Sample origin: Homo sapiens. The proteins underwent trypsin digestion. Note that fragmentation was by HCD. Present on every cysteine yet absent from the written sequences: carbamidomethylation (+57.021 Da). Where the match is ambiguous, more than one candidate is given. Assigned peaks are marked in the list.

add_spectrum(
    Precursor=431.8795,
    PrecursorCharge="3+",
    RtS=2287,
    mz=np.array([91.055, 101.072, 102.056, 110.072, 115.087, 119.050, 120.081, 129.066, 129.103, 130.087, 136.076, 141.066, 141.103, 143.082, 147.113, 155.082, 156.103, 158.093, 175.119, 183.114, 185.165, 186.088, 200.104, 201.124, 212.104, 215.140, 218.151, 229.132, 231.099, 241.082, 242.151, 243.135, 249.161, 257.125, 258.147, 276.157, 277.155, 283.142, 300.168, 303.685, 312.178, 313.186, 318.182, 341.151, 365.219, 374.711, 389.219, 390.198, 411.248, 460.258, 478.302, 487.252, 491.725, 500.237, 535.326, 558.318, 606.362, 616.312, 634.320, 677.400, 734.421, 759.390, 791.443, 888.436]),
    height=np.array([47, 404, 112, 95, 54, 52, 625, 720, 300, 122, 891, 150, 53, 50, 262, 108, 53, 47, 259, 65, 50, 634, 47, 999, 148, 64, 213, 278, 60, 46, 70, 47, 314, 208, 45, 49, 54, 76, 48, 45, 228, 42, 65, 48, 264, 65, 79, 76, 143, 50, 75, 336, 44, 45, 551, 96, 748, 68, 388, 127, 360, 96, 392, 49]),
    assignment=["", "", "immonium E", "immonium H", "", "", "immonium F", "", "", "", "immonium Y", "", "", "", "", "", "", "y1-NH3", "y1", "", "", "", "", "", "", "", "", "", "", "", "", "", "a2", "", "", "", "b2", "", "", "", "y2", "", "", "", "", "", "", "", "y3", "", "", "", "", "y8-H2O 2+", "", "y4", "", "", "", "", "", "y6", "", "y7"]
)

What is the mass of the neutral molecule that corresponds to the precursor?
Multiplying (m/z − 1.00728) by 3 gives a neutral mass of 1292.617 Da.

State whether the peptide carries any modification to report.
No.

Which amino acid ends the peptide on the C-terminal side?
Arginine, written R.

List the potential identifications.
  YLEESNFVHR (99%)
Probably mixed in: AGGAAGLFAK [z=2] - 129.066 (b2), 147.113 (y1), 186.088 (b3), 218.151 (y2), 257.125 (b4), 365.219 (y3), 478.302 (y4), 535.326 (y5), 606.362 (y6), 677.400 (y7), 734.421 (y8), 791.443 (y9)